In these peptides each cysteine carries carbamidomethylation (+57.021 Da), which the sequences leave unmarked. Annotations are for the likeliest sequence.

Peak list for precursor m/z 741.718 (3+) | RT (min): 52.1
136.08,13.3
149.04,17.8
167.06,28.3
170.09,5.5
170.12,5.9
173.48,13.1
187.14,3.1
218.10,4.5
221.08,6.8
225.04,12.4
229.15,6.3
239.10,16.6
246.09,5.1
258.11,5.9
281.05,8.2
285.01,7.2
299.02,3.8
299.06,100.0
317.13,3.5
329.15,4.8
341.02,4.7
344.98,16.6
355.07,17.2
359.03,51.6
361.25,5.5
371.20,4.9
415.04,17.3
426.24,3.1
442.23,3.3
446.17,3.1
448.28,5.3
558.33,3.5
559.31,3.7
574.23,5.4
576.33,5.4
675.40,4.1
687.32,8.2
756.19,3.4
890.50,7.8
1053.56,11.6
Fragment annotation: 136.08 = immonium Y; 218.10 = a2; 246.09 = b2; 317.13 = b3; 361.25 = y2; 446.17 = b4; 448.28 = y3; 558.33 = y4-H2O; 559.31 = y4-NH3; 574.23 = b5; 576.33 = y4; 675.40 = y5; 687.32 = b6; 890.50 = y7; 1053.56 = y8
Call: NMAEQIIQEIYSQVQSK[hydroxyisobutyryl]K
P(correct): 0.80
Lower-ranked matches: NMAEQIIQEIYSQVQSKK[hydroxyisobutyryl] 0.10
The fragments leave the site open.
Source protein: Transketolase (Tkt, P40142)
Location: 265-282
Protein's organism: Mus musculus
Neutral mass: 2222.132 Da

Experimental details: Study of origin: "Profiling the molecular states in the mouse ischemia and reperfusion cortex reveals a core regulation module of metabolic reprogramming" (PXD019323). Material from Mus musculus was analysed. enzyme=trypsin. Note that the data were acquired on Q Exactive Plus with HCD fragmentation.